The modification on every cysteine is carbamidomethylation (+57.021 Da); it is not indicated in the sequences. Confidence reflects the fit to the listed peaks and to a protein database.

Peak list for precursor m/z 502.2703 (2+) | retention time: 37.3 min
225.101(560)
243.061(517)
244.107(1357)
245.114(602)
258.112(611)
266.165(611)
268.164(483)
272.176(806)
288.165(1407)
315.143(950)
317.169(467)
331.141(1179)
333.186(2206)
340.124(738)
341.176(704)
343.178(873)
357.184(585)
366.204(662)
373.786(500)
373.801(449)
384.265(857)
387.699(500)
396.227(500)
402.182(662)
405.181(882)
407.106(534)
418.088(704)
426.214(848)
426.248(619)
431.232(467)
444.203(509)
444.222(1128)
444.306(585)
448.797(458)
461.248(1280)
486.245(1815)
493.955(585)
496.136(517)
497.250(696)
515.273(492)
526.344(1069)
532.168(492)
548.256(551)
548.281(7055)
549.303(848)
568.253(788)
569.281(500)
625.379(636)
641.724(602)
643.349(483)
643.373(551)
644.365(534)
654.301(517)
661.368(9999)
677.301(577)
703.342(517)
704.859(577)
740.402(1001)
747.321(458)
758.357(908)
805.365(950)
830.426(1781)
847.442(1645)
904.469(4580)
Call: VGWISQWK
Conf.: 0.99
Other contenders: none
Modified residues: none | Elemental formula: C49H70N12O11 | Bond coverage: 6 of 7 | Residues the ladder does not order: W7-K8
Marked peaks:
- 661.368: y5
- 548.281: y4
- 904.469: y7
- 333.186: y2
- 830.426: y6-NH3
- 847.442: y6
- 244.107: int. GW
- 461.248: y3
- 444.222: y3-NH3
- 315.143: int. QW
- 343.178: b3
- 643.349: y5-H2O

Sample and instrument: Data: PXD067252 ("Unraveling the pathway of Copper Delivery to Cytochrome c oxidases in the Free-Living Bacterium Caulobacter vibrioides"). In terms of species, the sample is from Caulobacter vibrioides NA1000. Sample details: strain: NA1000; material: whole cells. The proteins were cleaved with trypsin. Instrument for these spectra: timsTOF Pro.